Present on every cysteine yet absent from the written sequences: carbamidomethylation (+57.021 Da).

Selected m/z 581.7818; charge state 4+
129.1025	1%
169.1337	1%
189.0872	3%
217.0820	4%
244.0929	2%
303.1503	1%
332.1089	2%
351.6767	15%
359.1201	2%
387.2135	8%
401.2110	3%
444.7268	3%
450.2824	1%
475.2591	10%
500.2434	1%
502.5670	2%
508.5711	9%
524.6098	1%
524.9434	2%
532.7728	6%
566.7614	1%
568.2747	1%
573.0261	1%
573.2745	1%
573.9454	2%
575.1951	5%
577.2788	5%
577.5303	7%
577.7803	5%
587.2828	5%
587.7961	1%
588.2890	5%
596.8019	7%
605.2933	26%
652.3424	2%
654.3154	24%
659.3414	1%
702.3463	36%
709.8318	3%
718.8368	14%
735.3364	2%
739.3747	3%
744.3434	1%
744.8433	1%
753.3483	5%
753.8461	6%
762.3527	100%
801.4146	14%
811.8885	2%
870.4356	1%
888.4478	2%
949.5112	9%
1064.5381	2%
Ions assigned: y3 +FKR at 450.2824 | y5 +SD at 652.3424 | y6 +S at 739.3747 | y8 +PL at 949.5112 | y8^2+ at 475.2591 | y9 +D at 1064.5381 | y9^2+ at 532.7728 | y10^2+ +Q at 596.8019 | y11^2+ +D at 654.3154 | y12^2+ +E at 718.8368 | y13^2+ +S at 762.3527 | y13^3+ at 508.5711 | y14^2+ +V at 811.8885 | y15^3+ +P at 573.9454 | b5 at 605.2933 | b5^2+ at 303.1503 | b6 +P at 702.3463 | b6^2+ at 351.6767 | b7 +V at 801.4146 | b7^2+ at 401.2110 | b8 +S at 888.4478 | b8^2+ at 444.7268 | b10^2+ +ED at 566.7614 | y10-18^2+ at 587.7961 | y10-17^2+ at 588.2890 | y12-18^2+ at 709.8318 | y13-18^2+ at 753.3483 | y13-17^2+ at 753.8461 | b5-18 at 587.2828 | b8-18 at 870.4356 | b9-18^2+ at 500.2434 | parent-18^4+ at 577.2788 | parent-17^4+ at 577.5303 | int. SE-28 at 189.0872 | int. SE at 217.0820 | int. DQ at 244.0929 | int. SED at 332.1089 | int. DQD at 359.1201 | parent-17^4+ iso1 at 577.7803
Best candidate: KPTYDPVSEDQDPLSSDFKR
How sure: 0.99
Not ruled out: none
Mods: none; Molecular formula: C101H154N26O37; Monoisotopic mass: 2323.0968 Da; Mass error: +0.5 ppm; Matched intensity: 92%; Precursor neutral mass: 2323.098 Da

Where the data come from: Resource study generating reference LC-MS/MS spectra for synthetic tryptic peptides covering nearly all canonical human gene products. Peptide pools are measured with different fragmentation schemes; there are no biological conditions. Recorded for this sample: run type: standard. Ion dissociation was performed by HCD. Source: synthetic peptides.